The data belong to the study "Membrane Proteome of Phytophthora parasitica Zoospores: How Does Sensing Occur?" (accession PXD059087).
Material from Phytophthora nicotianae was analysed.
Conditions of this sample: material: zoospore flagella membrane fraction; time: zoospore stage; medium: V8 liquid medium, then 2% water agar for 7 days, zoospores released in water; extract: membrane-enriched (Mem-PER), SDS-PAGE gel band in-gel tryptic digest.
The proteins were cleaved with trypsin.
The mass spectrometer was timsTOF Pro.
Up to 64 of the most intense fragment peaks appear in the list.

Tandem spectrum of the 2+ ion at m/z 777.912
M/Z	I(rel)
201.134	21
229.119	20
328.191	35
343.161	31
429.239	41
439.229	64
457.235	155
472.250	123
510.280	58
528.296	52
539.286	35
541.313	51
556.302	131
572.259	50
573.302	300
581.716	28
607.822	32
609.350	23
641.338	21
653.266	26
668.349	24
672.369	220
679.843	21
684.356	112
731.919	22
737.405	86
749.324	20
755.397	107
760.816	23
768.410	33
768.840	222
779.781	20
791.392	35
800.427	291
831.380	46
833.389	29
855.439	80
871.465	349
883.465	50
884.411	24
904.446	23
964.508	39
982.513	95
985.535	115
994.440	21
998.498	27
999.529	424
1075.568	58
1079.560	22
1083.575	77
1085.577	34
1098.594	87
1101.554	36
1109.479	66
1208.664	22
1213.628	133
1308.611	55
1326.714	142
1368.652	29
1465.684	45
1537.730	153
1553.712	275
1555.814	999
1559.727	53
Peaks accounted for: 472.25 y4, 573.30 y5 +T, 672.37 y6 +V, 800.43 y7 +Q, 871.47 y8 +A, 999.53 y9 +Q, 1098.59 y10 +V, 1213.63 y11 +D, 1326.71 y12 +L, 229.12 b2 +EV, 457.24 b4 +LD, 556.30 b5 +V, 684.36 b6 +Q, 755.40 b7 +A, 883.47 b8 +Q, 982.51 b9 +V, 1083.58 b10 +T, 964.51 b9-H2O, 429.24 a4, 328.19 int. VLD, 343.16 int. DVQ
Proposed peptide: EVLDVQAQVTPEAR - high
Formula: C66H111N19O24
Monoisotopic mass: 1553.8049 Da
Matched intensity: 48%
Bond coverage: 9 of 13
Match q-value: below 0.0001
Measured neutral mass: 1553.809 Da
Stretches of unproven order: E1-V2, P11-R14